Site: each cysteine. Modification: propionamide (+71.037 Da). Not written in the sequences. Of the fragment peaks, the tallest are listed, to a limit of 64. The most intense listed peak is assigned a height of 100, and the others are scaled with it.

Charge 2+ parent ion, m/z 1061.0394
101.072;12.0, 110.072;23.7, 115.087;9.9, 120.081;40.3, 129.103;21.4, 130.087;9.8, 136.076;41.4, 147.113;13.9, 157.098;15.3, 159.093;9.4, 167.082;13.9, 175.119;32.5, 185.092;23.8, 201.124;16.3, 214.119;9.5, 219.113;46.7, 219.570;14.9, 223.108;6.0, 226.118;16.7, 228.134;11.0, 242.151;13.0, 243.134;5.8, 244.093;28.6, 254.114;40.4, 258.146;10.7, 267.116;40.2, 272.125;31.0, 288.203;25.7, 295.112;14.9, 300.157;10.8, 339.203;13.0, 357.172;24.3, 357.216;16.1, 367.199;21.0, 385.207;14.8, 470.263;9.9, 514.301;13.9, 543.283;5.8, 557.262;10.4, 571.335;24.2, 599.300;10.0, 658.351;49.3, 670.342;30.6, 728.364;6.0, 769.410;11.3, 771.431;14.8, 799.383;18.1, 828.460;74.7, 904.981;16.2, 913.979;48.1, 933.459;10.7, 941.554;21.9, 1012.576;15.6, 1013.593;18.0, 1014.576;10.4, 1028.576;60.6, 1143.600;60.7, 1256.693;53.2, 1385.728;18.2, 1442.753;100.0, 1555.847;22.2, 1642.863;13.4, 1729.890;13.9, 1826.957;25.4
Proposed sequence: FM(ox)PSSLGELDSLGLSGPEIR, probability 85% or YMPSSLGELDSLGLSGPEIR, probability 5%
Molecular formula: C92H149N23O32S | Calculated mass: 2120.0460 Da | Explained intensity: 64% | Cleavages seen: 16 of 19 | Neutral mass: 2120.064 Da | Order not shown by the fragments: F1-M2, S15-G16, P17-E18
Explained peaks (first sequence):
120.081  imm(F)
157.098  internal PS-CO
167.082  internal PS-H2O
175.119  y1
185.092  internal PS
201.124  internal SL
243.134  internal EL
254.114  internal PSS-H2O
258.146  internal SLG
267.116  a2
272.125  internal PSS
288.203  y2
295.112  b2
300.157  internal LGE
385.207  internal PSSL
514.301  y4
658.351  y6
769.410  y15-H2O(2+)
771.431  y7
828.460  y8
904.981  y18-H2O(2+)
913.979  y18(2+)
941.554  y9
1028.576  y10
1143.600  y11
1256.693  y12
1385.728  y13
1442.753  y14
1555.847  y15
1642.863  y16
1729.890  y17
1826.957  y18

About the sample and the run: Cleavage enzyme: trypsin. Instrument used: Q Exactive.